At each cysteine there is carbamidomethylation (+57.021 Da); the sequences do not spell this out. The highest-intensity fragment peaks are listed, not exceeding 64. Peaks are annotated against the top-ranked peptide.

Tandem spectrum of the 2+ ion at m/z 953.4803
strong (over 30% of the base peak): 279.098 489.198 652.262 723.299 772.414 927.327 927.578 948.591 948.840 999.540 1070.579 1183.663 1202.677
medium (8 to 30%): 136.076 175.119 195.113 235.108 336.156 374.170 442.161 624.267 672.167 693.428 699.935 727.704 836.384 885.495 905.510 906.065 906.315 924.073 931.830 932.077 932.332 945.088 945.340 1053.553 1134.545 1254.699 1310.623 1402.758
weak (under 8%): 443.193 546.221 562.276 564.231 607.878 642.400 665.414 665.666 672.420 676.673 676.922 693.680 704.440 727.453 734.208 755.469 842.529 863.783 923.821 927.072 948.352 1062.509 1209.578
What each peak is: [(136.076, "imm(Y)"), (175.119, "y1"), (235.108, "int. YA"), (279.098, "int. YD"), (374.170, "b3"), (442.161, "int. YDY"), (489.198, "b4"), (562.276, "y4"), (624.267, "a5"), (652.262, "b5"), (723.299, "b6"), (772.414, "y6"), (836.384, "b7"), (885.495, "y7"), (999.540, "y8"), (1053.553, "y9-NH3"), (1070.579, "y9"), (1134.545, "b10"), (1183.663, "y10"), (1254.699, "y11")]
Putative peptide: (pyro)-QVYDYALANLPLCNLR
Estimated confidence: secure
Elemental formula: C86H132N22O25S | Monoisotopic mass: 1904.9455 Da | Explained intensity: 53% | Backbone bonds with an ion: 10 of 15 | Organism: Synechocystis sp. | Residues the ladder does not order: Q1-Y3, P11-L12, C13-L15

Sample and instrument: Origin (species): Synechocystis sp. PCC 6803 substr. GT-I. Sample conditions: strain: PCC 6803 substrain GT-I; material: cells; medium: BG-11; setting: turbidostat photobioreactor, artificial day-night light regime, 7% CO2. The peptides result from digestion with trypsin. The measurements used Q Exactive HF as the mass spectrometer and HCD for fragmentation.